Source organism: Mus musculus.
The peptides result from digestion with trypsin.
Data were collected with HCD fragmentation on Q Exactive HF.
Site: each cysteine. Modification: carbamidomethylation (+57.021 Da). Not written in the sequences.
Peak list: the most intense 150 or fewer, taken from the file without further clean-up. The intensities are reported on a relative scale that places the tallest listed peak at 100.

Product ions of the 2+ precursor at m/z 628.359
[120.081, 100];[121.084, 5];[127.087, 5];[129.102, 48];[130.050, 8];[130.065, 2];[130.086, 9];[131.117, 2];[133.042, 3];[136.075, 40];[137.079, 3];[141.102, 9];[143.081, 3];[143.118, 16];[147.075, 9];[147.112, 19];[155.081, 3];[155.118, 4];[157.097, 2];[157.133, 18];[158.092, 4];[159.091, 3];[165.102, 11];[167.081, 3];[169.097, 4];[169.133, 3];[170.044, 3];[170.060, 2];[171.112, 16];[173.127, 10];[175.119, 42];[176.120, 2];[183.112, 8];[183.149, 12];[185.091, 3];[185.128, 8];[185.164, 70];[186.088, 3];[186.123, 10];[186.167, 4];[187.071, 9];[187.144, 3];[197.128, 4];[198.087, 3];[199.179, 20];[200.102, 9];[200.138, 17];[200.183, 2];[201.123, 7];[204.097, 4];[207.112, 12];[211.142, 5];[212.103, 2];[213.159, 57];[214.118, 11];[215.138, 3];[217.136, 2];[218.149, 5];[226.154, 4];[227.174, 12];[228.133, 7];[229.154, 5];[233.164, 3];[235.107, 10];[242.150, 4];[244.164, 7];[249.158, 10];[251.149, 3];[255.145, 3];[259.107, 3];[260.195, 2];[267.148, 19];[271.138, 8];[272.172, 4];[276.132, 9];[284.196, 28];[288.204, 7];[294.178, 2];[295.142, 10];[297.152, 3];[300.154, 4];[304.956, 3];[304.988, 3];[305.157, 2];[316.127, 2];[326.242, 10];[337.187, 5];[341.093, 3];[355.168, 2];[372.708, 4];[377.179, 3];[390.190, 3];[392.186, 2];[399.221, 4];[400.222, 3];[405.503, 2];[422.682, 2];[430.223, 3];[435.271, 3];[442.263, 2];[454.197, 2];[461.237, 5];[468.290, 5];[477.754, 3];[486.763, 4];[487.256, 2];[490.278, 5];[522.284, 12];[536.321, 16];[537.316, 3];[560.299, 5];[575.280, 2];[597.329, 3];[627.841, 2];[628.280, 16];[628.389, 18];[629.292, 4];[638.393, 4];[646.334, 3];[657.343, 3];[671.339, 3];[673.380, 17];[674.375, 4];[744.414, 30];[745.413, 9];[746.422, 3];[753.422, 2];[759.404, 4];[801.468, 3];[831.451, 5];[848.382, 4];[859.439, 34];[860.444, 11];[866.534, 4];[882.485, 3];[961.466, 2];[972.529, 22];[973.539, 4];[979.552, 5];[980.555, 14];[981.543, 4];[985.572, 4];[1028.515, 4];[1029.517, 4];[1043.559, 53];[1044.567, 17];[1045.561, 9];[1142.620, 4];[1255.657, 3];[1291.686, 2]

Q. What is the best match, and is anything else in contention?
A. IVALN[Deamidated]AHTFLR
Est. probability: 99%

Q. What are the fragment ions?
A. 120.08 -> imm F; 121.08 -> imm F+i; 143.12 -> int(VA-28); 157.13 -> int(AL-28); 158.09 -> y1-17; 171.11 -> int(VA); 175.12 -> y1; 176.12 -> y1+i; 185.13 -> int(AL); 185.16 -> a2; 186.17 -> a2+i; 187.07 -> int(N[Deamidated]A); 213.16 -> b2; 284.20 -> b3; 288.20 -> y2; 300.15 -> int(ALN[Deamidated]); 337.19 -> y5^2; 372.71 -> y6^2; 399.22 -> int(VALN[Deamidated]); 430.22 -> y7^2; 435.27 -> y3; 477.75 -> y8-18^2; 486.76 -> y8^2; 522.28 -> y9^2; 536.32 -> y4; 673.38 -> y5; 744.41 -> y6; 745.41 -> y6+i; 746.42 -> y6+2i; 859.44 -> y7; 860.44 -> y7+i; 972.53 -> y8; 973.54 -> y8+i; 1043.56 -> y9; 1044.57 -> y9+i; 1142.62 -> y10

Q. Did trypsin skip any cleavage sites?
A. There are none.

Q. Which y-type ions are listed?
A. y1, y2, y3, y4, y5, y6, y7, y8, y9 and y10.

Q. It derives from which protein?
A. RNA 2'-O-methyltransferase FBLL1 (Fbll1, Q80WS3), residues 239 to 249 (not unique: other genes encoding it, 1).